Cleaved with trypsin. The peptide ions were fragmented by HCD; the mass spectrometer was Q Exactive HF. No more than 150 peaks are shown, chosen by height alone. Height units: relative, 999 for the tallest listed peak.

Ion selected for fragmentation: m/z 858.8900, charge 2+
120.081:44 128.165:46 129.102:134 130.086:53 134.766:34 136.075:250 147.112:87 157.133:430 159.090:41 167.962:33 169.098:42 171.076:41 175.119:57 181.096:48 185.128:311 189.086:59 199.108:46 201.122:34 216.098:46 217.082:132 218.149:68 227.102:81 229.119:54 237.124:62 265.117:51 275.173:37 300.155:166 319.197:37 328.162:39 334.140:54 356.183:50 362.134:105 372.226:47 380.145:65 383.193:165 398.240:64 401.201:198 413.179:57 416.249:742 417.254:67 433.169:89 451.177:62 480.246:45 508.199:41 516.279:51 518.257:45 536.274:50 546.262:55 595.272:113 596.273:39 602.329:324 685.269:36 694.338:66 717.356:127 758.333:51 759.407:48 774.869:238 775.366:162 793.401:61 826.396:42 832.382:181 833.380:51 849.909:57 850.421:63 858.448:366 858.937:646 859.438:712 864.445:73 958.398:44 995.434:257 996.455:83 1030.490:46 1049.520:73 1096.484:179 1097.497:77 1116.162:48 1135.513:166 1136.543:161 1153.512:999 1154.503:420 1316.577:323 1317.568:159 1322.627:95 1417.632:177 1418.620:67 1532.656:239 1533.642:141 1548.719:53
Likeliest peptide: AIDTYGTYDDWPTAK
Assignment confidence: 99%
Could also be: none found
Molecular formula: C78H109N17O27; Theoretical neutral mass: 1715.7679 Da; Precursor mass error: -1.4 ppm; Share of listed intensity explained: 52%; Cleavages seen: 12 of 14; Source protein: NifX-associated nitrogen fixation protein (JAZ07_01935, A0A9E4KAF6); Protein positions: 29-43; Observed mass: 1715.765 Da; Order taken from the database: A1-I2, T7-Y8
Fragment ions:
ion	m/z
y1-H2O	129.102
y1-NH3	130.086
imm. Y	136.075
y1	147.112
a2	157.133
imm. W	159.090
internal PT-H2O	181.096
b2	185.128
internal DT-CO	189.086
internal PT	199.108
y2-NH3	201.122
internal DT	217.082
y2	218.149
internal ID	229.119
internal TY-CO	237.124
internal TY	265.117
b3	300.155
y3	319.197
internal DTY-H2O	362.134
internal DTY	380.145
b4-H2O	383.193
y4-H2O	398.240
b4	401.201
y4	416.249
y4 isotope	417.254
y5	602.329
y6	717.356
y7	832.382
y7 isotope	833.380
y9	1096.484
y10-H2O	1135.513
y10	1153.512
y11	1316.577
y12	1417.632
y13	1532.656